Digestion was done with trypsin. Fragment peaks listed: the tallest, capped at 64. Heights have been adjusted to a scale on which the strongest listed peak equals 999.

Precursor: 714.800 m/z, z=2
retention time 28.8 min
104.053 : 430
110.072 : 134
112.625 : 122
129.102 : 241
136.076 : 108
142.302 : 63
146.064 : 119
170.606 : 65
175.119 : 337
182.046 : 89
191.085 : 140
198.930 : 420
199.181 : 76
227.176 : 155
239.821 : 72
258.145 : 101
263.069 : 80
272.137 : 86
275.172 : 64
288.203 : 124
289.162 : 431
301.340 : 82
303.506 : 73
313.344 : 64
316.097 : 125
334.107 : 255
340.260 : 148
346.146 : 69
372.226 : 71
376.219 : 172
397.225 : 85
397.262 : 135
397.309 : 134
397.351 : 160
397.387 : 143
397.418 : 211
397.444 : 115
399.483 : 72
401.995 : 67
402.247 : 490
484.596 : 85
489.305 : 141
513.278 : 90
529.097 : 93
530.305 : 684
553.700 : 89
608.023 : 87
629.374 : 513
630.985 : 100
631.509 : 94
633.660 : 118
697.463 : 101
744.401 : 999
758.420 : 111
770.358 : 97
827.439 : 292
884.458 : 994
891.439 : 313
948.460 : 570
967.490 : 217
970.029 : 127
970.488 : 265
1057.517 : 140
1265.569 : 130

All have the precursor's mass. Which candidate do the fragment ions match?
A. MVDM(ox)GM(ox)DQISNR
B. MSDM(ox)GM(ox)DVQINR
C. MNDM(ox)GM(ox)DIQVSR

Option B.

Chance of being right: 0.99
Peak labels: 104.05 immonium M | 175.12 y1 | 191.09 a2 | 263.07 internal-DM(ox) | 272.14 y2-NH3 | 289.16 y2 | 316.10 b3-H2O | 334.11 b3 | 402.25 y3 | 513.28 y4-NH3 | 530.31 y4 | 629.37 y5 | 744.40 y6 | 827.44 y7-CH4SO | 884.46 y8-CH4SO | 891.44 y7 | 948.46 y8